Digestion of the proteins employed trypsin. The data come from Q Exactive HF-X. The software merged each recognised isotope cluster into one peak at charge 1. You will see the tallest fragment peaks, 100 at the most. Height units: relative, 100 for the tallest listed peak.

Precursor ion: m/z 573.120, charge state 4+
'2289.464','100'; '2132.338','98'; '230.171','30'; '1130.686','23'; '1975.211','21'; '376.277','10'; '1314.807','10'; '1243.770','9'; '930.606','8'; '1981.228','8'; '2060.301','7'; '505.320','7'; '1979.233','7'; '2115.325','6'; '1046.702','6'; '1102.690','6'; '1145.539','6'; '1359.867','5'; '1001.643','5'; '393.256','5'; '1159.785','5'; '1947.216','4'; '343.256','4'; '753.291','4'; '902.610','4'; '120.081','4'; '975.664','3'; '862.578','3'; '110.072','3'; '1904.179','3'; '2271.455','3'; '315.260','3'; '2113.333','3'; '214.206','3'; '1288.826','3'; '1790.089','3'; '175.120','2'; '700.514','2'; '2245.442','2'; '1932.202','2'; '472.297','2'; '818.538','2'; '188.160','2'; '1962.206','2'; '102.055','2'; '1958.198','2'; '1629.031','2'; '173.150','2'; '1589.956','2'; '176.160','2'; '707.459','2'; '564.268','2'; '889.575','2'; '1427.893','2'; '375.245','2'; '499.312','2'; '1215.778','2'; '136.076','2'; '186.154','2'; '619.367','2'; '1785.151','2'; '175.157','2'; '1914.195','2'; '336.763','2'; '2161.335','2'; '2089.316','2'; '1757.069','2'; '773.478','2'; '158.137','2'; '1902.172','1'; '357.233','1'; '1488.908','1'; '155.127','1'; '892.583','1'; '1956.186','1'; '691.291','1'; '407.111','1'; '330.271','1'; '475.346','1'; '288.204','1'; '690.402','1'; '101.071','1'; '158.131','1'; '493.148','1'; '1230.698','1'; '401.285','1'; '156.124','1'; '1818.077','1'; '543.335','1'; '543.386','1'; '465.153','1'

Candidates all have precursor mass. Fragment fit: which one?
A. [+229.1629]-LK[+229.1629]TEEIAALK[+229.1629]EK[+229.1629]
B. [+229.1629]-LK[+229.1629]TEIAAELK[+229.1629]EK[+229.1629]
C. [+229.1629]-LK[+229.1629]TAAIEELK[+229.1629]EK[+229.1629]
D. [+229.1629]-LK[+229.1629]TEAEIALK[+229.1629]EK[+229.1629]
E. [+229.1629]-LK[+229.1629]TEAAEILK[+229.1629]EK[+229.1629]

Answer: D, [+229.1629]-LK[+229.1629]TEAEIALK[+229.1629]EK[+229.1629]. Matched b and y ions per candidate: 18 for A, 16 for B, 14 for C, 22 for D and 18 for E.

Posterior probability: 99%
Labelled peaks: immonium E 102.055; cleaved tag 230.171; a1 315.260; b1 343.256; y1 376.277; b3^2+ 401.285; y2 505.320; b2 700.514; y3 862.578; a4 902.610; b4 930.606; y4 975.664; b5 1001.643; y5 1046.702; a6 1102.690; b6 1130.686; y6 1159.785; a7 1215.778; b7 1243.770; y7 1288.826; b8 1314.807; y8 1359.867; b9 1427.893; y9 1488.908; y10 1589.956; b10 1785.151; b11 1914.195; y11 1947.216; parent 2289.464